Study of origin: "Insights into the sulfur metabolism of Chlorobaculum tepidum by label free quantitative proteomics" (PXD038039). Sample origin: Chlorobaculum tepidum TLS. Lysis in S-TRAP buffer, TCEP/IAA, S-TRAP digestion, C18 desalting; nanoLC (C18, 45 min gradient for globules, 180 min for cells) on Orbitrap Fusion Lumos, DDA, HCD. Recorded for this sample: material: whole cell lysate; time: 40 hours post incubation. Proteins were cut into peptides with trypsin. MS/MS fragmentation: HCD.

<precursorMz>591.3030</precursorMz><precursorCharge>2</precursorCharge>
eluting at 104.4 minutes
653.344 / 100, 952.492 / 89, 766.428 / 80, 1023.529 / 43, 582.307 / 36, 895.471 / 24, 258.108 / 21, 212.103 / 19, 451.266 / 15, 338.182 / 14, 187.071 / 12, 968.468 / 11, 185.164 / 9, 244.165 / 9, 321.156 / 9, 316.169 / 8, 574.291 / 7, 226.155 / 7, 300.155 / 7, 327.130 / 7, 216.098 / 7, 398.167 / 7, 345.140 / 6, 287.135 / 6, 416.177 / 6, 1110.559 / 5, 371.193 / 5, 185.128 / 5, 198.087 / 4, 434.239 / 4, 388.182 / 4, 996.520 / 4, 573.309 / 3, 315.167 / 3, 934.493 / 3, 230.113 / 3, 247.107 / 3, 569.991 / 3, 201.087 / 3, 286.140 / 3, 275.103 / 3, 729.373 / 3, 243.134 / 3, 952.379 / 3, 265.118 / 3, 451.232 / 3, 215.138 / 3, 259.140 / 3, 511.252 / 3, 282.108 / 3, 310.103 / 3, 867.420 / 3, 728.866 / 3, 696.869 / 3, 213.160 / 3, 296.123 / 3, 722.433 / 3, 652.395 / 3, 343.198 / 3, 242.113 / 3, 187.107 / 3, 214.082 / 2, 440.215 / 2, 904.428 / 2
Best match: ASAGEIAMLYR, confident, 99%
Formula: C51H84N14O16S
Calculated monoisotopic mass: 1180.5910 Da
Error: +0.3 ppm
Cleavages seen: 9 of 10
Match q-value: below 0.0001
Source protein: Probable cytosol aminopeptidase (pepA, Q8KD74)
Location: 50-60
Neutral mass: 1180.591 Da
Assignments:
y_5 653.34
y_8 952.49
y_6 766.43
y_9 1023.53
y_4 582.31
y_7 895.47
int. AGE 258.11
b_3-H2O 212.10
y_3 451.27
y_2 338.18
int. GE 187.07
y_2-NH3 321.16
int. IAM 316.17
int. GEI 300.16
int. SAG 216.10
b_5-H2O 398.17
int. SAGE 345.14
b_4 287.14
b_5 416.18
y_10 1110.56
int. AGEI 371.19
int. IA 185.13
int. SAG-H2O 198.09
y_3-NH3 434.24
a_5 388.18
b_3 230.11
int. EI 243.13
int. EI-CO 215.14
a_4 259.14
b_6-H2O 511.25